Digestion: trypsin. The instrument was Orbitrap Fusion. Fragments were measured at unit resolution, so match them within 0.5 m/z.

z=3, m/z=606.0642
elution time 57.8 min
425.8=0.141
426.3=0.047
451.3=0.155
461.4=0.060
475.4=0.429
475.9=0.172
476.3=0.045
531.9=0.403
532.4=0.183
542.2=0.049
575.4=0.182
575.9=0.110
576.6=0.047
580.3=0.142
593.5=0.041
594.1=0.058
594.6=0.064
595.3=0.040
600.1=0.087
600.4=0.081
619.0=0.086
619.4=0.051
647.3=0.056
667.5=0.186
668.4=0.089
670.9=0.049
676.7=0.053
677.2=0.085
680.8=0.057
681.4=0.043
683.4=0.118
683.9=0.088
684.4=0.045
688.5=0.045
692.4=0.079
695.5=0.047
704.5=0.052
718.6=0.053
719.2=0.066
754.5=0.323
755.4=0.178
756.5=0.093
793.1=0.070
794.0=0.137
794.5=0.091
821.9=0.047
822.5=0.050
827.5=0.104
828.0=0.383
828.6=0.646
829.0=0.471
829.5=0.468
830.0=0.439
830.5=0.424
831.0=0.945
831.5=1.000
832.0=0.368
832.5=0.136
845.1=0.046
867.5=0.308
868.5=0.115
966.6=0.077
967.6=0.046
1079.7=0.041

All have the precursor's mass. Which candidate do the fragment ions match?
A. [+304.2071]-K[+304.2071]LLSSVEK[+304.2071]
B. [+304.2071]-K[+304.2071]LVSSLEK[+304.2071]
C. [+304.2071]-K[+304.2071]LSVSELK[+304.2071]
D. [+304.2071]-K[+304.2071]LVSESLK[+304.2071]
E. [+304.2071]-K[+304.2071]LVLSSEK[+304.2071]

E. The counts of b and y ions that match are 7 for A, 9 for B, 5 for C, 7 for D and 13 for E.

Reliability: 99%
Annotation: y1 at 451.3 | b3^2 at 475.4 | b4^2 at 531.9 | b5^2 at 575.4 | y2 at 580.3 | p-H2O^3 at 600.1 | b6^2 at 619.0 | y3 at 667.5 | y3+i at 668.4 | b7^2 at 683.4 | y4 at 754.5 | y4+i at 755.4 | y5 at 867.5 | y5+i at 868.5 | y6 at 966.6 | y6+i at 967.6 | y7 at 1079.7